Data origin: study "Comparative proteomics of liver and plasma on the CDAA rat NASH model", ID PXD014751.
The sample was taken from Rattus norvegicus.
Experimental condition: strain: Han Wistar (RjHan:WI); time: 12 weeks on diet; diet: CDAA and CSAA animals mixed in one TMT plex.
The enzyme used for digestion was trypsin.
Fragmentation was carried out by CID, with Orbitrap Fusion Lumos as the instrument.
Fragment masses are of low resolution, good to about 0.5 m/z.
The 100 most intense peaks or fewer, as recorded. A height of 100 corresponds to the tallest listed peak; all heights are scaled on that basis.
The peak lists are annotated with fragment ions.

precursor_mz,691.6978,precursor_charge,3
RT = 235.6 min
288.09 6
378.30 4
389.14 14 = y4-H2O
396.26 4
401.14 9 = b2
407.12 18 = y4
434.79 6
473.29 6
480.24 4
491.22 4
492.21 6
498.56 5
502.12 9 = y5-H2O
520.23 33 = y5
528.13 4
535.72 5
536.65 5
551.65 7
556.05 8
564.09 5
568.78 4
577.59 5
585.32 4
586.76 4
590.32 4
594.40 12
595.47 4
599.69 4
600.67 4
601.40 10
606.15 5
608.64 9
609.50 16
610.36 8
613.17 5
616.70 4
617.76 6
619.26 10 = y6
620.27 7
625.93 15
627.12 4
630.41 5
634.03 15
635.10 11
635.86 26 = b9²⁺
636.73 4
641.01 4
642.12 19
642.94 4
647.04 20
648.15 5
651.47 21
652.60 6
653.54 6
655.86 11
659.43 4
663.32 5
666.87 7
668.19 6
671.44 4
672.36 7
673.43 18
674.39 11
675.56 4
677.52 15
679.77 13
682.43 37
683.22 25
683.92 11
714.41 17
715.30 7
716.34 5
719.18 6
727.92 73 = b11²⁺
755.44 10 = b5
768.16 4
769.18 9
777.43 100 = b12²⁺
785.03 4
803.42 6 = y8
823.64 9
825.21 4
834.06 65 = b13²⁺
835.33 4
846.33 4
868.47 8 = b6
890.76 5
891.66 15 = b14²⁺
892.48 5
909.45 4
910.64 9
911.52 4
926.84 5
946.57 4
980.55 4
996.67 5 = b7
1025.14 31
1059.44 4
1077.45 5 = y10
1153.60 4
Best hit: [TMT6plex]-GNLQLLQNC[Carbamidomethyl]LAVLN[Deamidated]GDT
Confidence in the match: 0.85
Other contenders: none of these, probability 0.15
PTMs: a TMT 6/10/11-plex tag on the N-terminus, carbamidomethylation on C9 and deamidation on N14
Mass error: -2.9 ppm
Matched intensity: 38%
Backbone bonds with an ion: 9 of 16
Taxon: Rattus norvegicus